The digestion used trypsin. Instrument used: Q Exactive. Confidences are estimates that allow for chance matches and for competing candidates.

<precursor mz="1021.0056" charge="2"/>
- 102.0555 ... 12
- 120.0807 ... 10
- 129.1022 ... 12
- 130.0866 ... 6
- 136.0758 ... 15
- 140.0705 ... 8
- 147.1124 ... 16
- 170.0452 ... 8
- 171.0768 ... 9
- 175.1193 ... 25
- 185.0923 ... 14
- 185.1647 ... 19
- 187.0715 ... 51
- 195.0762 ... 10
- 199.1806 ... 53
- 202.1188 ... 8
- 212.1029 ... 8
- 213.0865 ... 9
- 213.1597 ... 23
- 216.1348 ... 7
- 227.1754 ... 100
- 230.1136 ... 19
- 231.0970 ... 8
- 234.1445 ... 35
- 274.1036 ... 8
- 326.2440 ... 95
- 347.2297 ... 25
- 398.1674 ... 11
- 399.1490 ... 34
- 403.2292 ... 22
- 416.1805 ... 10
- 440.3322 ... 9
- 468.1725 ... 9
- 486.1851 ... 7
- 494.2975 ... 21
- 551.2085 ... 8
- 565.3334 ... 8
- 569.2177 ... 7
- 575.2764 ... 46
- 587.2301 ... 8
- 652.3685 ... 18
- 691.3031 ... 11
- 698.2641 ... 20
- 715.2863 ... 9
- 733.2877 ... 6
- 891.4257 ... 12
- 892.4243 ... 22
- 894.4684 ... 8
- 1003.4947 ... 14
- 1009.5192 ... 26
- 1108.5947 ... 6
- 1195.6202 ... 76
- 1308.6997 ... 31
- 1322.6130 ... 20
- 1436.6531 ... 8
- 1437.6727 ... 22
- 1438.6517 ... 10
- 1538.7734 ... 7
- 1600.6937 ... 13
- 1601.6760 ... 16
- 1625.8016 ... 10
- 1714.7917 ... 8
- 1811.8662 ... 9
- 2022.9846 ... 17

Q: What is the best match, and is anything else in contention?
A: QTGESTEISVDELSAFISK [0.99]

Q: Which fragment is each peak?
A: [(147.11, "y1"), (234.14, "y2"), (347.23, "y3"), (494.30, "y4"), (565.33, "y5"), (652.37, "y6"), (1009.52, "y9"), (1108.59, "y10"), (1195.62, "y11"), (1308.70, "y12"), (1538.77, "y14"), (1625.80, "y15"), (1811.87, "y17"), (230.11, "b2"), (416.18, "b4"), (733.29, "b7"), (129.10, "y1-H2O"), (130.09, "y1-NH3"), (216.13, "y2-H2O"), (212.10, "b2-H2O"), (213.09, "b2-NH3"), (398.17, "b4-H2O"), (399.15, "b4-NH3"), (486.19, "b5-NH3"), (587.23, "b6-NH3"), (715.29, "b7-H2O"), (202.12, "a2"), (274.10, "internal-GES"), (102.06, "E immonium"), (120.08, "F immonium")]

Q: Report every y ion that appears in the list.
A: y1, y2, y3, y4, y5, y6, y9, y10, y11, y12, y14, y15 and y17.

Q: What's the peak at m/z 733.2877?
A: That's b7 at m/z 733.2877, in other words the first 7 residues (QTGESTE), charge 1+.